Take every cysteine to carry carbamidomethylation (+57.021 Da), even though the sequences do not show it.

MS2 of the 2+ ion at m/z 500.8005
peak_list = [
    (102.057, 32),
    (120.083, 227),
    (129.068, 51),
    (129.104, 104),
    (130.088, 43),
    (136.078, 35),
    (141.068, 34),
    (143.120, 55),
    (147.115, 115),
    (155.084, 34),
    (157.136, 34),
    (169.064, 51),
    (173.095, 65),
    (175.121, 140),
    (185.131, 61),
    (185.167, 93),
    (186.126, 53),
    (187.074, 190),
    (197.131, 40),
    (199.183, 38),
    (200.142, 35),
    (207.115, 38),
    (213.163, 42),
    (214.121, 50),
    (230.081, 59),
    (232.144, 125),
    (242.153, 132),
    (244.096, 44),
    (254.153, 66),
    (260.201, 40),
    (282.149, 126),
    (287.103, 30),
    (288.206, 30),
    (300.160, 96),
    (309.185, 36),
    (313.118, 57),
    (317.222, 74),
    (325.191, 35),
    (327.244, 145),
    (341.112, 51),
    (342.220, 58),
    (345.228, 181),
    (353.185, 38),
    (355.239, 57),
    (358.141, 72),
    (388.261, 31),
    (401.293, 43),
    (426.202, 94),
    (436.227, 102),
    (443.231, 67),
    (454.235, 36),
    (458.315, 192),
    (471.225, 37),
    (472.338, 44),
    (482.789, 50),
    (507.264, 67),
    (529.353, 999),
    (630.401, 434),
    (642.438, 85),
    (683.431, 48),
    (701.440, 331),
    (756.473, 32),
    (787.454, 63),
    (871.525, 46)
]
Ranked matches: {"EGLATAIIGR": "very high"}
Formula: C43H77N13O14
Calculated mass: 999.5713 Da
Precursor error: +15.1 ppm
Share of listed intensity explained: 58%
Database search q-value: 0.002
Measured neutral mass: 999.586 Da
Matched peaks:
102.057,a1
155.084,int. AT-H2O
157.136,int. LA-CO
169.064,b2-H2O
173.095,int. AT
175.121,y1
185.131,int. LA
187.074,b2
232.144,y2
242.153,int. GLA
282.149,b3-H2O
300.160,b3
342.220,y7-H2O 2+
345.228,y3
353.185,b4-H2O
355.239,int. AIIG
454.235,b5-H2O
458.315,y4
529.353,y5
630.401,y6
683.431,y7-H2O
701.440,y7

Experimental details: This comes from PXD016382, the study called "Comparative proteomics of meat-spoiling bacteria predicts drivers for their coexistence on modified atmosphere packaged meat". Proteolytic enzyme: trypsin. The fragmentation method was HCD, and the measurements were made on Q Exactive HF-X.